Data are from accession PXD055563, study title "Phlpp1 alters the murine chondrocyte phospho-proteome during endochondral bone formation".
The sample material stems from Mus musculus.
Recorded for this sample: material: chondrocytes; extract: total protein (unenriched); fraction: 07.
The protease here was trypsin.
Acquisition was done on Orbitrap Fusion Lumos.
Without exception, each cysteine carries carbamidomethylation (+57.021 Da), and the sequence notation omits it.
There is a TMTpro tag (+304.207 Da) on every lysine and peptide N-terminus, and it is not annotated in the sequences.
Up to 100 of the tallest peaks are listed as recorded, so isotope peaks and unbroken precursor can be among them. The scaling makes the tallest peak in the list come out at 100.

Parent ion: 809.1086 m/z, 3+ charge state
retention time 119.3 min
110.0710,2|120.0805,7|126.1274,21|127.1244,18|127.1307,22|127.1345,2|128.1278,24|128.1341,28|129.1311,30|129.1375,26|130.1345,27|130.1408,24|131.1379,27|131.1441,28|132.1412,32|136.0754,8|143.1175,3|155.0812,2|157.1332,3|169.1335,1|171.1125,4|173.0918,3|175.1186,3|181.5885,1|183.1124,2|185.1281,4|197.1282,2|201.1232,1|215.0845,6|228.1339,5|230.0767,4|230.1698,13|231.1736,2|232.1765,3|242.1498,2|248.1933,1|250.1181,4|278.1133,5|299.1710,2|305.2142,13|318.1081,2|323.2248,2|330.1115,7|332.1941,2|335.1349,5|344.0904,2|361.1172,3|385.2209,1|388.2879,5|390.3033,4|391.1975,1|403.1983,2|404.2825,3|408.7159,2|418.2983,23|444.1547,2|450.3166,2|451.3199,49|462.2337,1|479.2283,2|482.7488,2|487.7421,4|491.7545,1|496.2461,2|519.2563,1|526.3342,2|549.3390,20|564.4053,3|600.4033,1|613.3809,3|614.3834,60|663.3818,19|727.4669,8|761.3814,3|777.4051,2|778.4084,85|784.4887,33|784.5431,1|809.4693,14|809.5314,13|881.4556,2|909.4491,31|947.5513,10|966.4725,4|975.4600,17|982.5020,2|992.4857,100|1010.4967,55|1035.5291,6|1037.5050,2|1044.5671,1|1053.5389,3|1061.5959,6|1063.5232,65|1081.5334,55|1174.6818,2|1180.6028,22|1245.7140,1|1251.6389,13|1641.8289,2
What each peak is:
992.4857 b6-18
778.4084 b4
1063.5232 b7-18
614.3834 y2
1010.4967 b6
1081.5334 b7
451.3199 y1
784.4887 y4
132.1412 reporter ion
909.4491 b5
129.1311 reporter ion
128.1341 reporter ion
131.1441 reporter ion
130.1345 reporter ion
131.1379 reporter ion
129.1375 reporter ion
128.1278 reporter ion
130.1408 reporter ion
418.2983 b1
1180.6028 b8
127.1307 reporter ion
126.1274 reporter ion
549.3390 b2
663.3818 b3
127.1244 reporter ion
1251.6389 b9
305.2142 cleaved tag
947.5513 y5
727.4669 y3
136.0754 imm Y
1061.5959 y6
278.1133 int(NY)
228.1339 int(LN)
335.1349 int(NYG)
171.1125 int(AV)
185.1281 int(AL)
390.3033 a1
230.0767 int(ND)
250.1181 int(NY-28)
157.1332 int(AL-28)
173.0918 int(TA)
1053.5389 a7
143.1175 int(AV-28)
761.3814 b4-17
361.1172 int(MND)
155.0812 int(TA-18)
1174.6818 y7
242.1498 int(AVA)
403.1983 int(MTAV)
299.1710 int(ALN)
1641.8289 b12
881.4556 a5
982.5020 a6
127.1345 reporter ion
462.2337 int(ALNY)
391.1975 int(LNY)
1044.5671 y6-17
1245.7140 y8
Peptide: LMNDMTAVALNYGIYK
Est. probability: 99%
Calculated mass: 2424.3042 Da | Precursor mass error: -0.1 ppm | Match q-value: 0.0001 | Source protein: Heat shock protein 105 kDa (Hsph1, Q61699) | Order taken from the database: none